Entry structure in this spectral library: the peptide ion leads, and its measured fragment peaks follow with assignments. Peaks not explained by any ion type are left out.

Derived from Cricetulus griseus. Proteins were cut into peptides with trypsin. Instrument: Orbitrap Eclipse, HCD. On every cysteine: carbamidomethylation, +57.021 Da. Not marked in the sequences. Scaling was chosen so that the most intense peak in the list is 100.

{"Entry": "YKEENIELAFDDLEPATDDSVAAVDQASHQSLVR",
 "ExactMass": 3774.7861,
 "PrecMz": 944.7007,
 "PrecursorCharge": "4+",
 "moz": [1034.009, 689.674, 1090.533, 949.962, 1467.657, 1140.577, 1709.798, 1381.722, 1019.503, 777.376, 1098.537, 906.421, 1089.531, 784.414, 841.925, 985.481, 899.439, 1239.643, 378.129, 1310.672, 500.199, 826.450, 734.339, 691.358, 449.167, 1580.754, 385.170, 1237.601, 655.845, 897.491, 602.361, 1155.062, 474.300, 1025.012, 1352.644, 941.463, 473.191, 760.348, 1072.546, 1270.090, 855.403, 270.145],
 "i": [100, 38, 18, 18, 13, 13, 12, 11, 11, 10, 9, 8, 7, 7, 7, 7, 7, 7, 7, 7, 6, 6, 5, 5, 4, 4, 3, 3, 3, 3, 3, 3, 3, 3, 3, 3, 3, 3, 2, 2, 2, 2],
 "annotation": ["y20^2", "y20^3", "b9", "y18^2", "b12", "y10", "b14", "y13", "b8", "b6", "y21^2", "b7", "y21-H2O^2", "y15^2", "y16^2", "y19^2", "y17^2", "y11", "int. FDD", "y12", "int. PATDD", "y7", "b12^2", "y13^2", "int. AFDD", "b13", "int. PATD", "b10", "y12^2", "y8", "y5", "y22^2", "y4", "y20-H2O^2", "b11", "y18-NH3^2", "int. DDLE", "b6-NH3", "b9-H2O", "y24^2", "b14^2", "int. PAT"]}
Conf.: 0.99

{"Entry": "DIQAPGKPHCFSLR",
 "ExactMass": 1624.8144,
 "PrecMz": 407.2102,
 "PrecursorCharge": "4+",
 "moz": [201.123, 599.809, 400.209, 551.283, 458.727, 916.443, 155.082, 682.328, 172.108, 175.119, 819.402, 283.178, 229.116, 375.238, 635.335, 200.101],
 "i": [100, 77, 64, 31, 27, 24, 23, 19, 15, 15, 12, 11, 11, 10, 9, 6],
 "annotation": ["a2", "y10^2", "y10^3", "y9^2", "y7^2", "y7", "int. PG", "y5", "int. QA-CO", "y1", "y6", "int. PGK", "b2", "y3", "y11^2", "int. QA"]}
Conf.: 0.99

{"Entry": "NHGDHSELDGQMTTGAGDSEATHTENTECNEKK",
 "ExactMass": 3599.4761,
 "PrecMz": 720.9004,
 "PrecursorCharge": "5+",
 "moz": [595.743, 1039.439, 975.408, 1089.966, 889.384, 661.263, 503.204, 1010.931, 531.715, 587.234, 702.782, 781.828, 946.902, 252.108, 474.861, 781.348, 389.147, 966.400, 445.692, 1190.477, 711.789, 586.737, 1252.542, 1030.915, 1140.494, 726.980, 693.295, 275.208, 845.860, 678.327, 1005.410, 745.832, 301.112, 561.216, 695.294, 1022.447, 650.605, 753.308, 1080.949, 1389.596, 717.495, 652.750, 1151.488, 1062.414],
 "i": [100, 51, 50, 32, 25, 24, 21, 18, 17, 15, 13, 13, 12, 11, 11, 10, 10, 9, 9, 8, 8, 7, 7, 7, 7, 7, 7, 6, 6, 6, 5, 5, 5, 5, 5, 5, 5, 5, 5, 4, 4, 4, 4, 4],
 "annotation": ["b11^2", "y19^2", "y17^2", "y20^2", "y15^2", "b12^2", "b9^2", "y18^2", "b10^2", "b11-NH3^2", "b13-H2O^2", "b15-H2O^2", "y16^2", "b2", "b13^3", "y13^2", "b7^2", "y17-H2O^2", "b8^2", "b11", "b13^2", "b11-H2O^2", "y10", "y19-NH3^2", "y21^2", "y20^3", "y19^3", "y2", "y14^2", "y5", "b9", "y12^2", "int. DGQ", "b5", "y11^2", "y8", "y17^3", "b14-H2O^2", "y20-H2O^2", "y11", "p-NH3^5", "b12-NH3^2", "y9", "b10"]}
Conf.: 0.99